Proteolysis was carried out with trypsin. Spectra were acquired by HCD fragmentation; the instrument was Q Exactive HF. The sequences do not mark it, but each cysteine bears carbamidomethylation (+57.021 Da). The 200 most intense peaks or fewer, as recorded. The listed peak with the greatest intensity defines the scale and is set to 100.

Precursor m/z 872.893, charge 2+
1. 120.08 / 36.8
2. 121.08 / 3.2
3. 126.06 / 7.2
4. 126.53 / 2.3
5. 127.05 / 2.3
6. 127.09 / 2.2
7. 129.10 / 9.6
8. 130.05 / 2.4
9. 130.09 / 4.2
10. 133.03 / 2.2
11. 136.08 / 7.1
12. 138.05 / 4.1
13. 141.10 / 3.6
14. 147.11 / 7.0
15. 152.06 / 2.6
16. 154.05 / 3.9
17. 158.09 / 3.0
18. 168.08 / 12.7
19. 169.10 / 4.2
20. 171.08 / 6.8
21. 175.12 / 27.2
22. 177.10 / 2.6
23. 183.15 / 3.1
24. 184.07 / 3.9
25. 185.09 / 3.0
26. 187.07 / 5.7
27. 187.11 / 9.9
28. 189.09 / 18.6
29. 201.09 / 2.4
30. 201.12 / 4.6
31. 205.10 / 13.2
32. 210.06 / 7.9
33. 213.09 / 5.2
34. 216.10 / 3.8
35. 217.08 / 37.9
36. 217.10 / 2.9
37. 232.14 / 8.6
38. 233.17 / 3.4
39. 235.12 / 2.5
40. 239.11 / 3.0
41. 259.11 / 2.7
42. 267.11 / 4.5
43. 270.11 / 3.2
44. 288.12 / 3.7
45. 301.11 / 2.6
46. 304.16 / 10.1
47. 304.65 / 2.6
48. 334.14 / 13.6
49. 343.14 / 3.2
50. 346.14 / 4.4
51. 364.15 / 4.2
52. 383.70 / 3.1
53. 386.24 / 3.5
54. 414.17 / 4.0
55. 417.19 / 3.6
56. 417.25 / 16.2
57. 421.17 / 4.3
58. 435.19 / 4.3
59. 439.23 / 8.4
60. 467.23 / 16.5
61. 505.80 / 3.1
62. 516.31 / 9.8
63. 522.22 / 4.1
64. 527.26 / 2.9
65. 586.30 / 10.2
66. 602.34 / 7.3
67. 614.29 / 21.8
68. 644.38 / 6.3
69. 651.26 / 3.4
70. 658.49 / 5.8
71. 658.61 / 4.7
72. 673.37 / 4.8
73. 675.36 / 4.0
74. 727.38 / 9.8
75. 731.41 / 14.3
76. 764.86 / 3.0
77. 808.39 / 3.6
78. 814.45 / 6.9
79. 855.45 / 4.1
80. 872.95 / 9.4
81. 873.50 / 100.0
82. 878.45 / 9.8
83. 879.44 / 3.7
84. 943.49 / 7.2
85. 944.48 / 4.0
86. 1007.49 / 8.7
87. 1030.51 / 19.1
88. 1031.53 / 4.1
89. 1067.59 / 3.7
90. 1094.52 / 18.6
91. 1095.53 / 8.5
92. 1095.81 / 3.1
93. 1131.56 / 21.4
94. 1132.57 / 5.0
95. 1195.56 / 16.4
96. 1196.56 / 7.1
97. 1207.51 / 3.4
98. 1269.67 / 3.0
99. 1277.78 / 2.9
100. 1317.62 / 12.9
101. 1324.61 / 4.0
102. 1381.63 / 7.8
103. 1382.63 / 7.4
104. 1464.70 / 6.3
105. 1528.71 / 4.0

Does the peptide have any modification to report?
Yes, report oxidation on M9.

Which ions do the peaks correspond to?
175.12 = y1 | 304.16 = y2 | 417.25 = y3 | 516.31 = y4 | 644.38 = y5 | 731.41 = y6 | 878.45 = y7 | 1007.49 = y8 | 1094.52 = y9 | 1195.56 = y10 | 1324.61 = y11 | 1381.63 = y12 | 1528.71 = y13 | 764.86 = y13++ | 217.08 = b2 | 364.15 = b3 | 421.17 = b4 | 651.26 = b6 | 158.09 = y1-NH3 | 814.45 = y7-CH4SO | 943.49 = y8-CH4SO | 1131.56 = y10-CH4SO | 1464.70 = y13-CH4SO | 346.14 = b3-H2O | 189.09 = a2 | 270.11 = int. GET-H2O | 288.12 = int. GET | 334.14 = int. EFG | 435.19 = int. FGET | 120.08 = imm F | 121.08 = imm F iso1 | 879.44 = y7 iso1 | 1095.53 = y9 iso1 | 1132.57 = y10-CH4SO iso1 | 1196.56 = y10 iso1 | 1382.63 = y12 iso1

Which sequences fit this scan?
1. SEFGETSEM[Oxidation]SQVLER	firm